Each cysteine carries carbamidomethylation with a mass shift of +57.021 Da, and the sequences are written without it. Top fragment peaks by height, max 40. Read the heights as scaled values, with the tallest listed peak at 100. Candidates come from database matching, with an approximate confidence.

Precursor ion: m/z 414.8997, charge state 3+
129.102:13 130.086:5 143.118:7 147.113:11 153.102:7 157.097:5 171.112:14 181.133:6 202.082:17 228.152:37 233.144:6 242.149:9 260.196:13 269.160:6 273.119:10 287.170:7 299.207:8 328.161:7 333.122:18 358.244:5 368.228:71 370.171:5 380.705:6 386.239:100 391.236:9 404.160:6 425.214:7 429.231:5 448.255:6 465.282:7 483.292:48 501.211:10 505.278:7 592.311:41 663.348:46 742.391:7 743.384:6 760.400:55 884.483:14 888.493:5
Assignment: KAVSPPASNMLK, probability 99%
Chemical formula: C54H95N15O16S | Theoretical neutral mass: 1241.6802 Da | Mass error: -2.3 ppm | Share of listed intensity explained: 83% | Bond coverage: 9 of 11 | Taxon: Homo sapiens | Observed mass: 1241.677 Da | Residues whose order the peaks leave open: K1-V3
Fragment ions: 129.102 = y1-H2O | 130.086 = y1-NH3 | 143.118 = int AV-CO | 147.113 = y1 | 171.112 = int AV | 202.082 = int SN | 233.144 = b5-H2O²⁺ | 242.149 = b5²⁺ | 260.196 = y2 | 273.119 = int ASN | 299.207 = b3 | 333.122 = int SNM | 358.244 = a4 | 368.228 = b4-H2O | 370.171 = int PASN | 380.705 = y7²⁺ | 386.239 = b4 | 391.236 = y3 | 404.160 = int ASNM | 429.231 = y8²⁺ | 465.282 = b5-H2O | 483.292 = b5 | 501.211 = int PASNM | 505.278 = y4 | 592.311 = y5 | 663.348 = y6 | 742.391 = y7-H2O | 760.400 = y7

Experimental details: Organism of origin: Homo sapiens. Enzyme used for proteolysis: trypsin. Fragmentation used: HCD.